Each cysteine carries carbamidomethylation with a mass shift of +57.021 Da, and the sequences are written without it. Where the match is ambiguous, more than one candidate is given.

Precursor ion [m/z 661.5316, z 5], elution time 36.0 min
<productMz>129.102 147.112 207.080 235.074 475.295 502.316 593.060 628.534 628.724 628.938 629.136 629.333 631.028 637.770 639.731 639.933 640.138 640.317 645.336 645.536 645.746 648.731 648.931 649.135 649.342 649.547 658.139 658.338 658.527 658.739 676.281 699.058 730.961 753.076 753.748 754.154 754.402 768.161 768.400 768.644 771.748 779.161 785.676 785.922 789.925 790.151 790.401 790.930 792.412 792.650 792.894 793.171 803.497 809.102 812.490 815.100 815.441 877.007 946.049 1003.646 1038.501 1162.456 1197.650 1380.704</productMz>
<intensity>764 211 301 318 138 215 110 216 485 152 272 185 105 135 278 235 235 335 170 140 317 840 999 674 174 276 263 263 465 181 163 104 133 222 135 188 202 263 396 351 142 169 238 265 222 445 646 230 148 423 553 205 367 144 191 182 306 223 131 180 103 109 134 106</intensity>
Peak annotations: 129.102 is y1-H2O; 803.497 is y7; 235.074 is b2; 815.441 is y21³⁺ 13C; 207.080 is a2; 658.139 is prec-NH3⁵⁺; 658.338 is prec-NH3⁵⁺ 13C; 877.007 is y15²⁺; 753.076 is y19³⁺; 502.316 is y9²⁺; 147.112 is y1; 812.490 is y14²⁺; 815.100 is y21³⁺; 475.295 is y4
Call: M(+15.99)SGNGRELGEYGFHEYTEVKTVTVKISQK
Confidence: high, 90%
Chemical formula: C144H227N39O48S
Error: -0.8 ppm
Intensity explained: 23%
Protein: Aldehyde dehydrogenase 1A1 (ALDH1A1, P00352)
Location: 471-499
Organism: Homo sapiens

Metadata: Species of origin: Homo sapiens. Protease for the digest: trypsin. Fragmented using HCD.